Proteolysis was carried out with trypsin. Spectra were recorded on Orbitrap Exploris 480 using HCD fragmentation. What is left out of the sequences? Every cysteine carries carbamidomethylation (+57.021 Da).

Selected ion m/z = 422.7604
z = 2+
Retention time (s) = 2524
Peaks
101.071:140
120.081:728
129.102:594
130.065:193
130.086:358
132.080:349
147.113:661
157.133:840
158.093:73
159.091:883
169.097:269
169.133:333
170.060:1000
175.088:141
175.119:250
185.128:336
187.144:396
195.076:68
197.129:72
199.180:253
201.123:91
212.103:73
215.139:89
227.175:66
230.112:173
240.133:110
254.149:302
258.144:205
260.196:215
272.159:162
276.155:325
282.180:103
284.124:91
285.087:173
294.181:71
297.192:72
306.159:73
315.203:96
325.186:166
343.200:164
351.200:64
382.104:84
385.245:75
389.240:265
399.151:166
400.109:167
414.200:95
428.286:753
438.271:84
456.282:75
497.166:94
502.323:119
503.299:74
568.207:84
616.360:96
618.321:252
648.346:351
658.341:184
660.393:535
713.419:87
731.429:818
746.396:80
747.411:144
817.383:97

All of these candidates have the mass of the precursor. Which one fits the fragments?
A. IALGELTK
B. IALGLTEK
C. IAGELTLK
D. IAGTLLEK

D - IAGTLLEK.

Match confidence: near certain
Annotation: {"y1-18": 129.102, "y1-17": 130.086, "y1": 147.113, "a2": 157.133, "b2": 185.128, "int AGT-18": 212.103, "int AGT": 230.112, "int GTL-18": 254.149, "y2-18": 258.144, "int GTL": 272.159, "y2": 276.155, "a4": 315.203, "b4-18": 325.186, "b4": 343.200, "int GTLL": 385.245, "y3": 389.240, "a5": 428.286, "b5-18": 438.271, "b5": 456.282, "y4": 502.323, "y6": 660.393, "y7-18": 713.419, "y7": 731.429}